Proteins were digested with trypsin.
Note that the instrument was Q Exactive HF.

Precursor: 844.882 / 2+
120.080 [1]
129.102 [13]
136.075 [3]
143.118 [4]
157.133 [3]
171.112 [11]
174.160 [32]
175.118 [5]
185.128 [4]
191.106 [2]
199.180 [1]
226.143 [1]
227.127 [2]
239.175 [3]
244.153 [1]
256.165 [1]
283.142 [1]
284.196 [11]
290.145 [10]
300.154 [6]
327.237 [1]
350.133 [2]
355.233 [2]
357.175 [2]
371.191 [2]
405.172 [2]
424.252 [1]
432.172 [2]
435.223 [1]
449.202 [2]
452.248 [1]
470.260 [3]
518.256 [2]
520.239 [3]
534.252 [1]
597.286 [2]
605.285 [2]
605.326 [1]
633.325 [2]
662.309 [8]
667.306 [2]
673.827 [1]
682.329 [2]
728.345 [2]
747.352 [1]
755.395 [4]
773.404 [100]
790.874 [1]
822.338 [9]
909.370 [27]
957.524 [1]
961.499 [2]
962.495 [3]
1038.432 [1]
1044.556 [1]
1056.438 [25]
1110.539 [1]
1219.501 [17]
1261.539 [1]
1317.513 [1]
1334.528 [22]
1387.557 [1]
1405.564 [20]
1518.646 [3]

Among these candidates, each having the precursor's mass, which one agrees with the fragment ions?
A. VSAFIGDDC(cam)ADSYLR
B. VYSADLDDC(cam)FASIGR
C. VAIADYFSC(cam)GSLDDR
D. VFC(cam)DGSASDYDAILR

C, VAIADYFSC(cam)GSLDDR. Matched fragment ions of the b and y series: 1 for A, 1 for B, 18 for C and 2 for D.

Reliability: 99%
Assignments:
175.118 → y1+
290.145 → y2+
405.172 → y3+
518.256 → y4+
605.285 → y5+
662.309 → y6+
822.338 → y7+
909.370 → y8+
1056.438 → y9+
1219.501 → y10+
1334.528 → y11+
1405.564 → y12+
1518.646 → y13+
171.112 → b2+
284.196 → b3+
355.233 → b4+
470.260 → b5+
633.325 → b6+
1038.432 → y9-H2O+
1387.557 → y12-H2O+
452.248 → b5-H2O+
143.118 → a2+
327.237 → a4+
605.326 → a6+
157.133 → int(AI-CO)
185.128 → int(AI)
256.165 → int(AIA)
300.154 → int(IAD)
350.133 → int(ADY)
371.191 → int(AIAD)
120.080 → Imm-F
136.075 → Imm-Y